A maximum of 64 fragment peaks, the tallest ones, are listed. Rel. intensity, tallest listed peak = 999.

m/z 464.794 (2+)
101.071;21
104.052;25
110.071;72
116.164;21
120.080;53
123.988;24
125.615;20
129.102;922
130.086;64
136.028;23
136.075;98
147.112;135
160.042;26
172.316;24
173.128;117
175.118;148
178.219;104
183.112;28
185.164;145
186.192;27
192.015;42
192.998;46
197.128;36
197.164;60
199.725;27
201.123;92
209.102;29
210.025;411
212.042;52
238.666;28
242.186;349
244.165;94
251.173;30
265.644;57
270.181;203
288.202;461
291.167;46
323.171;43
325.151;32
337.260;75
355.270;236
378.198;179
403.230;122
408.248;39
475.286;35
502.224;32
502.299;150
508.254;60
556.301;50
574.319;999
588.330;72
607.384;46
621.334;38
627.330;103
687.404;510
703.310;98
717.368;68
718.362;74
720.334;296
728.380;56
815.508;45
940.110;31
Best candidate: LKIPVSGSK, 99%
PTMs: none | Molecular formula: C42H77N11O12 | Monoisotopic mass: 927.5753 Da | Share of listed intensity explained: 46% | Cleavages seen: 6 of 8 | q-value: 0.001 | Source protein: Cytochrome c oxidase assembly factor 1 homolog (COA1, Q9GZY4) | Organism: Homo sapiens | Measured neutral mass: 927.573 Da | Order not shown by the fragments: P4-V5, G7-S8
Ions assigned: {"129.102": "y1-H2O", "130.086": "y1-NH3", "147.112": "y1", "242.186": "b2", "291.167": "y3", "337.260": "b3-H2O", "355.270": "b3", "378.198": "y4", "408.248": "y8²⁺", "574.319": "y6", "687.404": "y7"}

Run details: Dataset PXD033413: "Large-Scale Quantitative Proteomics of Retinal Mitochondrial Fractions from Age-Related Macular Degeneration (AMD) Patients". organism=Homo sapiens. Sample details: material: retinal pigment epithelium, organelle-enriched fraction; clinical group: early AMD (Minnesota Grading System stage 2). The sample was digested using trypsin. Acquisition instrument: Orbitrap Fusion Lumos.